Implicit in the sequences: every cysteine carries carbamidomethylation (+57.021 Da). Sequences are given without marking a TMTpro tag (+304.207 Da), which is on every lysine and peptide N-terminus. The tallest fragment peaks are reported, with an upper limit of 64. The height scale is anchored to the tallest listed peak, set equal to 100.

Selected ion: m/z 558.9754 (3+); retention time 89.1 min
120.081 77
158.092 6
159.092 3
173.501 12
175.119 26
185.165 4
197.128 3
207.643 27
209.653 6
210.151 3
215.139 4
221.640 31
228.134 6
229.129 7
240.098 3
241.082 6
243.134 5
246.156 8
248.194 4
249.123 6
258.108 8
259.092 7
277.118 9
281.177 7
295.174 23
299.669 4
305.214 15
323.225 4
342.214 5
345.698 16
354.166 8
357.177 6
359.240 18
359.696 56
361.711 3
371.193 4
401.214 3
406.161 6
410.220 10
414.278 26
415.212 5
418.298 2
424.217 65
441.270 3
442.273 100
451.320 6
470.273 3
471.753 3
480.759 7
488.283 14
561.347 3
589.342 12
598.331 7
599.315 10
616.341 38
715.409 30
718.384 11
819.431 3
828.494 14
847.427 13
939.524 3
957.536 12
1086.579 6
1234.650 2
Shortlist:
- HFEELVQELAR, probability 0.99
Mods: only the fixed ones | Elemental formula: C69[13C]7H120N18[15N]2O22 | Calculated mass: 1673.9062 Da | Matched intensity: 85% | Cleavages seen: 10 of 10 | Measured neutral mass: 1673.904 Da | Residues whose order the peaks leave open: none
Marked peaks:
| m/z | ion |
|---|---|
| 120.081 | imm F |
| 158.092 | y1-NH3+ |
| 175.119 | y1+ |
| 215.139 | EL-CO internal |
| 221.640 | b1++ |
| 228.134 | VQ internal |
| 229.129 | y2-NH3+ |
| 240.098 | QE-H2O internal |
| 241.082 | EE-H2O internal |
| 243.134 | EL internal |
| 246.156 | y2+ |
| 249.123 | FE-CO internal |
| 258.108 | QE internal |
| 259.092 | EE internal |
| 277.118 | FE internal |
| 295.174 | b2++ |
| 299.669 | y5-H2O++ |
| 305.214 | intact tag |
| 342.214 | y3-NH3+ |
| 357.177 | VQE internal |
| 359.240 | y3+ |
| 359.696 | b3++ |
| 371.193 | QEL internal |
| 406.161 | FEE internal |
| 414.278 | a1+ |
| 415.212 | b4-H2O++ |
| 424.217 | b4++ |
| 442.273 | b1+ |
| 470.273 | y4-H2O+ |
| 471.753 | b5-H2O++ |
| 480.759 | b5++ |
| 488.283 | y4+ |
| 561.347 | a2+ |
| 589.342 | b2+ |
| 598.331 | y5-H2O+ |
| 599.315 | y5-NH3+ |
| 616.341 | y5+ |
| 715.409 | y6+ |
| 718.384 | b3+ |
| 819.431 | a4+ |
| 828.494 | y7+ |
| 847.427 | b4+ |
| 939.524 | y8-H2O+ |
| 957.536 | y8+ |
| 1086.579 | y9+ |

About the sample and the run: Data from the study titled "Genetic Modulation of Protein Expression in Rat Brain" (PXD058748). Sample origin: Rattus norvegicus. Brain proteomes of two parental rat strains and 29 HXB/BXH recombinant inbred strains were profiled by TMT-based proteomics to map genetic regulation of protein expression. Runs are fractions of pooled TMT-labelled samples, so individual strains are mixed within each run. The sample: material: whole brain. The digest was prepared with trypsin. Instrument: Orbitrap Fusion (fragmentation by HCD).